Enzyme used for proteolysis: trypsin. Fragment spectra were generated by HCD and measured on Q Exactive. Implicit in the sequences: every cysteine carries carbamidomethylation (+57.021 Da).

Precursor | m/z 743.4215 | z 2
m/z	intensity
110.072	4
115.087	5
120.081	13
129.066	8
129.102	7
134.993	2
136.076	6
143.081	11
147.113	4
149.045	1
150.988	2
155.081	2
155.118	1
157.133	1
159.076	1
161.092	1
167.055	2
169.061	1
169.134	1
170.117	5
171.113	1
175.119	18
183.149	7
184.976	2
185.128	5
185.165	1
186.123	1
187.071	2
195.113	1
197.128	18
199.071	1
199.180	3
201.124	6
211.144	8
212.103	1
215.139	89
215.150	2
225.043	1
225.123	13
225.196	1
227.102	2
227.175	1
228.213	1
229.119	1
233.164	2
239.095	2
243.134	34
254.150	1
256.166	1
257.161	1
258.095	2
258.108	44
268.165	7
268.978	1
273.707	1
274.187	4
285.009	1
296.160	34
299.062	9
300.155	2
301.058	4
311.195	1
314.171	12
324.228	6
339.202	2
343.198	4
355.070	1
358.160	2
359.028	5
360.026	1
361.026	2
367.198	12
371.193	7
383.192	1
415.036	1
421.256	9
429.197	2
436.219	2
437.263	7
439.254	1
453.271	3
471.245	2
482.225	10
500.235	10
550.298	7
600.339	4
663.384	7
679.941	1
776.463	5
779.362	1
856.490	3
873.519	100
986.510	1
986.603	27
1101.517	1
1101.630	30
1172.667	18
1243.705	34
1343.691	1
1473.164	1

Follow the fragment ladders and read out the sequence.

Charge 2+ and m/z 743.4215 put the neutral mass of the precursor at 1484.828 Da.

Stepping through the y ions from the C-terminus, beginning from water plus a proton (19.018):
y1 175.119: +156.101 = R
y2 274.187: +99.068 = V
y3 421.256: +147.069 = F
y4 550.298: +129.042 = E
y5 663.384: +113.086 = L/I
y6 776.463: +113.079 = L/I
y7 873.519: +97.056 = P
y8 986.603: +113.084 = L/I
y9 1101.630: +115.027 = D
y10 1172.667: +71.037 = A
y11 1243.705: +71.038 = A
Last y -> MH+ (whole peptide): 242.13 = maybe E + L/I, or K + N; order not shown

b ladder (N-terminus first), start = proton (1.007):
b2 243.134: +242.127 = maybe E + L/I, or K + N; order not shown
b3 314.171: +71.037 = A
b 500.235: +186.064 = maybe W, or A + D, or E + G; order not shown

Partial sequence: [gap 242.127]AADLPLLEFVR. Leu and Ile weigh the same, so both are written L.

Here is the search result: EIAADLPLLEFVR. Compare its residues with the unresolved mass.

Gap 242.127 -> EI (242.127)
Peptide mass: 1484.824 Da (calculated).

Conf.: confident
Explained peaks: 115.087 is int AA-CO | 120.081 is imm. F | 143.081 is int AA | 157.133 is int IA-CO | 159.076 is int AD-CO | 175.119 is y1+ | 183.149 is int LP-CO | 185.128 is int IA | 187.071 is int AD | 199.180 is int LL-CO | 201.124 is int DL-CO | 211.144 is int LP | 215.139 is a2+ | 225.123 is b2-H2O+ | 227.175 is int LL | 229.119 is int DL | 243.134 is b2+ | 256.166 is int IAA | 257.161 is y2-NH3+ | 258.108 is int AAD | 274.187 is y2+ | 296.160 is b3-H2O+ | 300.155 is int ADL | 314.171 is b3+ | 324.228 is int LPL | 367.198 is b4-H2O+ | 371.193 is int IAAD | 421.256 is y3+ | 437.263 is y7++ | 439.254 is int DLPL | 453.271 is int PLLE | 482.225 is b5-H2O+ | 500.235 is b5+ | 550.298 is y4+ | 600.339 is int PLLEF | 663.384 is y5+ | 776.463 is y6+ | 856.490 is y7-NH3+ | 873.519 is y7+ | 986.603 is y8+ | 1101.630 is y9+ | 1172.667 is y10+ | 1243.705 is y11+